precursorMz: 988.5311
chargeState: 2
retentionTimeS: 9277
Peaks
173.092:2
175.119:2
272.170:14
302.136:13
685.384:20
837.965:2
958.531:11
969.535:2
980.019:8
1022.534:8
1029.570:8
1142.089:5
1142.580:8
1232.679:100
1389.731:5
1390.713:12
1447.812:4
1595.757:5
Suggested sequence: TAELNSKPIGTGPFIFQR
Match confidence: strong
Precursor error: -2.6 ppm | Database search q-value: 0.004 | Protein: Dipeptide ABC transporter-periplasmic binding protein (dppA-I, Q88PG8) | Precursor neutral mass: 1975.048 Da
Peaks accounted for: 173.092 [b2]; 175.119 [y1]; 302.136 [b3]; 837.965 [y15++]; 980.019 [precursor-NH3++]; 1022.534 [y9]; 1232.679 [y11]; 1447.812 [y13]

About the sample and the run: The sample was obtained from Pseudomonas putida KT2440. Sample details: strain: PaW85 (KT2440 isogenic); material: whole cells; genotype: truA deletion; medium: M9 glucose + casamino acids; time: mid-log phase. Cleavage enzyme: trypsin. Which instrument? LTQ Orbitrap XL.